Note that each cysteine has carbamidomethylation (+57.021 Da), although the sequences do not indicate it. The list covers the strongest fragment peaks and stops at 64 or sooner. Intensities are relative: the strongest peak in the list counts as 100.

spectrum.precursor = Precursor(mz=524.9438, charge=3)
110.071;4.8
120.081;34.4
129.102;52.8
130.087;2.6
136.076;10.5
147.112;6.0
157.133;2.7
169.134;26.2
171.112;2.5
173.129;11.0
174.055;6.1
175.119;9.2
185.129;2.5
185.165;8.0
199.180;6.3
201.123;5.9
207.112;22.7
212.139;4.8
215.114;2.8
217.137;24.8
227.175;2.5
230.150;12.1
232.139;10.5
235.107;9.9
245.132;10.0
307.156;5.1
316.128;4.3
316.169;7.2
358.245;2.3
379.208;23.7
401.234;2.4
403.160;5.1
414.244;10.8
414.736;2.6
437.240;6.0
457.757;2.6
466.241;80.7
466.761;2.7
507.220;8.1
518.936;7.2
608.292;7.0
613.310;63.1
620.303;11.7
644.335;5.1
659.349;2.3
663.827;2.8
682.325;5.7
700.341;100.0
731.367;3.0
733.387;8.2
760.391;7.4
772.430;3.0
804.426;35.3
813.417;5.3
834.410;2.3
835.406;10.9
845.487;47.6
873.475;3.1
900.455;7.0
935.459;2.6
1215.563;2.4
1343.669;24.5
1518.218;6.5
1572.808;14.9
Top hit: TKKPW[Dioxidation]SLSFSFGR (0.85)
Molecular formula: C73H109N19O20; Mass error: -0.0 ppm; Matched intensity: 65%; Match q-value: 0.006; Residues whose order the peaks leave open: T1-K2, P4-W5
Assigned peaks:
120.081: imm. F
171.112: b3-NH3(2+)
173.129: int. SL-CO
175.119: y1
201.123: int. SL
207.112: int. SF-CO
212.139: b2-H2O
215.114: y2-NH3
230.150: b2
232.139: y2
235.107: int. SF
307.156: y5(2+)
316.128: int. PW[Dioxidation]
358.245: b3
379.208: y3
403.160: int. PW[Dioxidation]S
437.240: b7(2+)
466.241: y4
518.936: parent-H2O(3+)
608.292: y10(2+)
613.310: y5
663.827: y11-NH3(2+)
682.325: y6-H2O
700.341: y6
760.391: b6
813.417: y7
845.487: a7
873.475: b7
900.455: y8
1215.563: y10
1343.669: y11
1572.808: parent

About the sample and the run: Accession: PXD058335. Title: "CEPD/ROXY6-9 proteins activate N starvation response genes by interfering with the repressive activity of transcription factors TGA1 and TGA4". Species of origin: Arabidopsis thaliana. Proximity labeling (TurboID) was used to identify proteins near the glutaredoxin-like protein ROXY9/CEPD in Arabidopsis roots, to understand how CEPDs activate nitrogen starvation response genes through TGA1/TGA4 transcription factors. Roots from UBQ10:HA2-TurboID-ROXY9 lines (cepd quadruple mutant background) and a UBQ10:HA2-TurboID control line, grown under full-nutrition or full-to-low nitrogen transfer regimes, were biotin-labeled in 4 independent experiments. Sample conditions: strain: Col-0; material: root; treatment: biotin 150 µM, 1 h; extract: streptavidin pull-down of biotinylated proteins. The sample was digested using trypsin. The measurements were made on Q Exactive HF. Fragment peaks have been charge-reduced to 1+ wherever their charge could be determined.